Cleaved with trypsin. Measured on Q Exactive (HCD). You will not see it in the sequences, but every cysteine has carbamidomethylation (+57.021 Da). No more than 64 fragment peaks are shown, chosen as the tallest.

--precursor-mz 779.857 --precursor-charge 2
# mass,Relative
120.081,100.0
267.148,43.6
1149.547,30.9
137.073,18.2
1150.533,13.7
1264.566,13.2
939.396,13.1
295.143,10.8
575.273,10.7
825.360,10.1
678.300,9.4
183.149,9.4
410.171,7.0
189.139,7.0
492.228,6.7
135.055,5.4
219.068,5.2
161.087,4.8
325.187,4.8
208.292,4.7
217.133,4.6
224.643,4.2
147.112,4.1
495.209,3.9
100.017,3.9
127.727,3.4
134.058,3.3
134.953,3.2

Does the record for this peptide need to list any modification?
Negative.

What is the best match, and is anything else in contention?
FFDPLNFADTEDK
Match probability: 99%

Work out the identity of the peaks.
120.081 [immonium F] | 147.112 [y1] | 267.148 [a2] | 295.143 [b2] | 325.187 [PLN internal] | 410.171 [b3] | 492.228 [y4] | 575.273 [y10++] | 678.300 [y6] | 825.360 [y7] | 939.396 [y8] | 1149.547 [y10] | 1264.566 [y11]